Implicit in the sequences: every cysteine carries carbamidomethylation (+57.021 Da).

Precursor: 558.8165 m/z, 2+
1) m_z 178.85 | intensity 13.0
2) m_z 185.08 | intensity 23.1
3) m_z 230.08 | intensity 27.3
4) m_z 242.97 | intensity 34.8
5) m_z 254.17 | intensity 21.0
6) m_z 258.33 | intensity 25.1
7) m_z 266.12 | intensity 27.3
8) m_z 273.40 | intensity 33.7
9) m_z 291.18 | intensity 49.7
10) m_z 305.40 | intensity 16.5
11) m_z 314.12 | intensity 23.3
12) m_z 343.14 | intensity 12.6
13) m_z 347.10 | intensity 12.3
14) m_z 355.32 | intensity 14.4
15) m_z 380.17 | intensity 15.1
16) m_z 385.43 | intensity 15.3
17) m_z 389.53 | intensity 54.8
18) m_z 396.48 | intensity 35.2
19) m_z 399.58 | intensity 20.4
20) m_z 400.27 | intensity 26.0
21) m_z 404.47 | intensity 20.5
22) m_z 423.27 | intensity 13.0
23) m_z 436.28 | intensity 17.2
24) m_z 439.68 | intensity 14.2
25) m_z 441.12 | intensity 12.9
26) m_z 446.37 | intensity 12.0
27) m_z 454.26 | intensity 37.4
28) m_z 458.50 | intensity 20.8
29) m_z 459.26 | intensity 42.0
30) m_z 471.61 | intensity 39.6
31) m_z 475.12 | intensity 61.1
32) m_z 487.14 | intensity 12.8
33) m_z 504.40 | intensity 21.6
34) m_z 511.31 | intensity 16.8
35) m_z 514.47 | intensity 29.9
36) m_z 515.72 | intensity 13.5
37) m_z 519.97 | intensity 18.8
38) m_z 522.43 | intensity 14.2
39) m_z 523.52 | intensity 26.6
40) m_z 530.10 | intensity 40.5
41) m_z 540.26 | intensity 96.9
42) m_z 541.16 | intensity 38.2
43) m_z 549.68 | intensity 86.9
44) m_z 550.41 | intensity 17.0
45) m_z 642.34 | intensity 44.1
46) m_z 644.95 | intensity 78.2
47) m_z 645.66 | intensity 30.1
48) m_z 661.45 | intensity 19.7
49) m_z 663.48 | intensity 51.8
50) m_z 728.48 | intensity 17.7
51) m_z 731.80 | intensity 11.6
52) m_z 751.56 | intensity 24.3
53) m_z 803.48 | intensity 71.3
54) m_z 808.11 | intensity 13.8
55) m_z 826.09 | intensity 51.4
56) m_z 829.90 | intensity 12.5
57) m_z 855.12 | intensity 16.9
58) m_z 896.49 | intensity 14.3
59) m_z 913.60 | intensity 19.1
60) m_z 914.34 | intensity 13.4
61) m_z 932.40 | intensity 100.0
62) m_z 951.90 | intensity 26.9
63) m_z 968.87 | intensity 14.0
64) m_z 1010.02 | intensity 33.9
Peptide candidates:
1. ALESAGLALGSK (high)
Chemical formula: C48H85N13O17
Monoisotopic mass: 1115.6186 Da
Mass error: -0.2 ppm
Order not shown by the fragments: S4-L7, A8-L9, G10-K12
Fragment assignments: 291.18 = y3, 475.12 = y5, 803.48 = y9, 932.40 = y10, 523.52 = y11^2+, 185.08 = b2, 314.12 = b3, 642.34 = b7, 454.26 = b5-H2O, 511.31 = b6-H2O, 549.68 = precursor-H2O^2+

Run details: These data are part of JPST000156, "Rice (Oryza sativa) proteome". Sample origin: Oryza sativa. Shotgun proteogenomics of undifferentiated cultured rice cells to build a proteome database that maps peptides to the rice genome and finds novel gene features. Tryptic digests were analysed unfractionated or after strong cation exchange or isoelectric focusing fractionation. The sample: material: undifferentiated cultured cells; extract: tryptic digest; fraction: SCX fraction 1. Proteolytic enzyme: trypsin. Instrument: LTQ Orbitrap. MS2 resolution: low (0.5 m/z tolerance).